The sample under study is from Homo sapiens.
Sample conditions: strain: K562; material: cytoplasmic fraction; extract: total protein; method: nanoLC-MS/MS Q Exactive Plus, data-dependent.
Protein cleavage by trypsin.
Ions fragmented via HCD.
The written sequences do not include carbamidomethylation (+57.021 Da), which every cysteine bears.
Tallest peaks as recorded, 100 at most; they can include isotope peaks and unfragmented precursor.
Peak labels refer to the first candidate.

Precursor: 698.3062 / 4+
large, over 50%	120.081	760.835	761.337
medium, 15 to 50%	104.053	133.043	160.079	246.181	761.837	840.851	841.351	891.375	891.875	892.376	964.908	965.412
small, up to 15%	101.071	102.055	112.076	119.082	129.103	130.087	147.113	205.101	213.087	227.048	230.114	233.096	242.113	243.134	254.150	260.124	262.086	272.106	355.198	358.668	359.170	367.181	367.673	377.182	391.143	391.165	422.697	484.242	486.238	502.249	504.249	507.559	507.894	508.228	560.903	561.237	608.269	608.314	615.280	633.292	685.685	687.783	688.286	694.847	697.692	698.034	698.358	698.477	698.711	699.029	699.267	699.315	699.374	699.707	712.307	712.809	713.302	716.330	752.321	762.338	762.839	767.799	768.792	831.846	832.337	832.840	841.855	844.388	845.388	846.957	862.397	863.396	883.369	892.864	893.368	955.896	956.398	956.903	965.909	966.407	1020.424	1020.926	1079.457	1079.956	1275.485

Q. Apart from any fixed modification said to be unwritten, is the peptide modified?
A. No modification to report.

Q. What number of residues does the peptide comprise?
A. Its length is 23 residues.

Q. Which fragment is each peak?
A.
147.113: y1
246.181: y2
608.269: y5
712.307: y11^2+
760.835: y12^2+
507.559: y12^3+
840.851: y13^2+
560.903: y13^3+
891.375: y14^2+
964.908: y15^2+
1079.457: y17^2+
233.096: b2
391.165: b4
504.249: b5
633.292: b6
862.397: b8
129.103: y1-H2O
130.087: y1-NH3
752.321: y12-NH3^2+
831.846: y13-H2O^2+
832.337: y13-NH3^2+
955.896: y15-H2O^2+
956.398: y15-NH3^2+
1020.424: y16-NH3^2+
272.106: b3-H2O
486.238: b5-H2O
615.280: b6-H2O
716.330: b7-H2O
844.388: b8-H2O
205.101: a2
230.114: int(TQ)
242.113: int(TGT-H2O)
243.134: int(LE)
260.124: int(TGT)
262.086: int(TC)
359.170: int(TQF-H2O)
377.182: int(TQF)
101.071: imm(Q)
102.055: imm(E)
104.053: imm(M)
120.081: imm(F)
133.043: imm(C(cam))
507.894: y12^3+ M+1
508.228: y12^3+ M+2
561.237: y13^3+ M+1
712.809: y11^2+ M+1
761.337: y12^2+ M+1
761.837: y12^2+ M+2
762.338: y12^2+ M+3
832.840: y13-NH3^2+ M+1
841.351: y13^2+ M+1
841.855: y13^2+ M+2
845.388: b8-H2O M+1
863.396: b8 M+1
891.875: y14^2+ M+1
892.376: y14^2+ M+2
956.903: y15-NH3^2+ M+1
965.412: y15^2+ M+1
965.909: y15^2+ M+2
966.407: y15^2+ M+3
1020.926: y16-NH3^2+ M+1
1079.956: y17^2+ M+1

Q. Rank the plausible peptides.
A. MTGTLETQFTCPFCNHEKSCDVK
Estimated probability: 99%
Not ruled out: none

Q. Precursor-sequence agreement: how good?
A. Calc. m/z 698.3052, error +1.4 ppm.